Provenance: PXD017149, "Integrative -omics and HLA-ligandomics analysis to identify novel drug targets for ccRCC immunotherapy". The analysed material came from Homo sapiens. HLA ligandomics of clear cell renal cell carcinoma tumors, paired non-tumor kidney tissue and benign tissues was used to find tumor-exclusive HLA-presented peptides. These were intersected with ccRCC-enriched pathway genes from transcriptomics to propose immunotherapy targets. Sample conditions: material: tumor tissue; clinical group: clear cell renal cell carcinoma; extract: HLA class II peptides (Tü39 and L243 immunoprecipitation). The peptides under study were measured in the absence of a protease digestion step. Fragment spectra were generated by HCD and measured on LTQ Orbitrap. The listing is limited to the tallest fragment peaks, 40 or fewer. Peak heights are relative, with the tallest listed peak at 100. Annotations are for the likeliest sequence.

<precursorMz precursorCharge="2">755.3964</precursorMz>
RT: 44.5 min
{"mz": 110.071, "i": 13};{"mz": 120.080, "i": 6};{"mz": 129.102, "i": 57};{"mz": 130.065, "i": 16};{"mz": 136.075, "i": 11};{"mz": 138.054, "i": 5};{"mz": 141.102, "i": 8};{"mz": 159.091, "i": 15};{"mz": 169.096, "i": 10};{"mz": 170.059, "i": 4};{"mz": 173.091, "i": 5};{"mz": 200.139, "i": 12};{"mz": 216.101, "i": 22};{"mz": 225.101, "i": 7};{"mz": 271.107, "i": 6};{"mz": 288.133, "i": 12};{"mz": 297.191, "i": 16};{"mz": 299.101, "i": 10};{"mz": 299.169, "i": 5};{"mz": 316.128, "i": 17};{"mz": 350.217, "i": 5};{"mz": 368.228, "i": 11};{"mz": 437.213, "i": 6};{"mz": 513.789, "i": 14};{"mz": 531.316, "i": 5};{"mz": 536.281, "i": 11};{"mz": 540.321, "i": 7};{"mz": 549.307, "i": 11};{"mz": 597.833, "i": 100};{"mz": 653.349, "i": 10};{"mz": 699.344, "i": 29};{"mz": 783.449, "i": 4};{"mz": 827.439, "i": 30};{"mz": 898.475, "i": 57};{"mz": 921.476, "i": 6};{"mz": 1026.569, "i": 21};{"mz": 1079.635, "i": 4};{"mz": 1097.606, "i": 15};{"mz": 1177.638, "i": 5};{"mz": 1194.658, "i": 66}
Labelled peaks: y3+ = 437.213 | y4+ = 536.281 | y5+ = 699.344 | y6+ = 827.439 | y7+ = 898.475 | y8+ = 1026.569 | y8++ = 513.789 | y9+ = 1097.606 | y9++ = 549.307 | y10+ = 1194.658 | y10++ = 597.833 | b2+ = 316.128 | y10-NH3+ = 1177.638 | y11-H2O++ = 653.349 | a2+ = 288.133 | internal PA-CO = 141.102 | internal PA = 169.096 | internal AK = 200.139 | internal PAK = 297.191 | internal PAKA = 368.228 | immonium F = 120.080 | immonium Y = 136.075 | immonium W = 159.091
Possible peptides: {"WEPAKAKYVFRD": "99%"}
Modifications: none; Calculated mass: 1508.7776 Da; Mass error: +0.4 ppm; Protein match: Complement C1s subcomponent (C1S, P09871); Species: Homo sapiens; Precursor neutral mass: 1508.778 Da